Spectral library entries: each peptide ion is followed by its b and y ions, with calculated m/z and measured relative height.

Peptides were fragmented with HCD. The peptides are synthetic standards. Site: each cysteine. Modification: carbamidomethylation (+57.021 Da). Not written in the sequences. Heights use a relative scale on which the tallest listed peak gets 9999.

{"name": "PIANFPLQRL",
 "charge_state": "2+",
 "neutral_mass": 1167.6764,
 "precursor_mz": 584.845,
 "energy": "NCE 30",
 "msms": [[132.102, 1500, "y1"], [211.144, 4799, "b2"], [282.181, 2400, "b3"], [288.203, 500, "y2"], [313.703, 200, "y5^2+"], [387.237, 300, "y6^2+"], [396.224, 1700, "b4"], [416.262, 300, "y3"], [529.346, 300, "y4"], [543.293, 1100, "b5"], [626.398, 7499, "y5"], [773.467, 2400, "y6"], [887.510, 3501, "y7"], [958.547, 9999, "y8"], [1071.631, 1300, "y9"]]}

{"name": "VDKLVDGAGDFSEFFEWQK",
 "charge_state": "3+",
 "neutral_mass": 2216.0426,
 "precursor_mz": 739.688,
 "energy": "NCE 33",
 "msms": [[147.113, 3300, "y1"], [215.103, 1400, "b2"], [275.171, 3300, "y2"], [343.198, 1200, "b3"], [369.184, 400, "y5^2+"], [442.719, 400, "y6^2+"], [456.282, 4299, "b4"], [461.251, 8398, "y3"], [485.746, 1100, "b10^2+"], [555.350, 3999, "b5"], [590.293, 6699, "y4"], [602.796, 300, "b12^2+"], [670.377, 2900, "b6"], [727.398, 1300, "b7"], [737.362, 9799, "y5"], [798.436, 1600, "b8"], [855.457, 800, "b9"], [884.430, 9999, "y6"], [970.484, 7201, "b10"], [1013.473, 4299, "y7"], [1100.505, 7299, "y8"], [1117.552, 1100, "b11"], [1204.584, 500, "b12"], [1247.573, 900, "y9"], [1333.627, 1200, "b13"], [1419.622, 500, "y11"], [1480.695, 400, "b14"]]}

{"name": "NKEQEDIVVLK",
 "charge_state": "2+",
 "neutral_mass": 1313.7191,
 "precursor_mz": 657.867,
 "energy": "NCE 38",
 "msms": [[147.113, 9799, "y1"], [243.145, 4399, "b2"], [260.197, 9999, "y2"], [359.265, 5400, "y3"], [372.188, 3601, "b3"], [372.662, 700, "b6^2+"], [458.334, 3200, "y4"], [500.246, 600, "b4"], [571.418, 1700, "y5"], [600.845, 1000, "y10^2+"], [629.289, 700, "b5"], [686.445, 1100, "y6"], [744.316, 3100, "b6"], [815.487, 1400, "y7"], [857.400, 3401, "b7"], [943.546, 1899, "y8"], [956.468, 2300, "b8"], [1055.537, 1000, "b9"], [1072.589, 2500, "y9"]]}

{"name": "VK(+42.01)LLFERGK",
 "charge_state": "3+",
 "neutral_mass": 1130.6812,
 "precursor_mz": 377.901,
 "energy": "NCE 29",
 "msms": [[147.113, 500, "y1"], [270.181, 2500, "b2"], [318.677, 1300, "y5^2+"], [360.235, 900, "y3"], [375.219, 2199, "y6^2+"], [383.265, 1700, "b3"], [431.761, 1899, "y7^2+"], [489.278, 2300, "y4"], [516.814, 2700, "y8^2+"], [636.346, 9999, "y5"], [749.430, 7499, "y6"], [862.515, 1400, "y7"]]}

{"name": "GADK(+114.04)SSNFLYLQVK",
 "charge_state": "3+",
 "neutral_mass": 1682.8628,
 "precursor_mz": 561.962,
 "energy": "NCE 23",
 "msms": [[129.066, 400, "b2"], [147.113, 300, "y1"], [244.093, 300, "b3"], [246.181, 200, "y2"], [325.697, 1000, "y5^2+"], [374.240, 500, "y3"], [382.239, 700, "y6^2+"], [387.672, 300, "b7^2+"], [455.773, 300, "y7^2+"], [461.207, 1400, "b8^2+"], [486.231, 600, "b4"], [487.324, 2500, "y4"], [512.795, 100, "y8^2+"], [517.749, 600, "b9^2+"], [573.263, 200, "b5"], [599.280, 200, "b10^2+"], [599.827, 200, "y10^2+"], [650.387, 9999, "y5"], [655.822, 100, "b11^2+"], [660.295, 300, "b6"], [720.896, 400, "y11^2+"], [763.471, 3501, "y6"], [769.386, 200, "b13^2+"], [774.338, 1400, "b7"], [778.409, 1600, "y12^2+"], [910.540, 700, "y7"], [921.406, 3401, "b8"], [1024.583, 200, "y8"], [1034.490, 700, "b9"], [1198.647, 200, "y10"]]}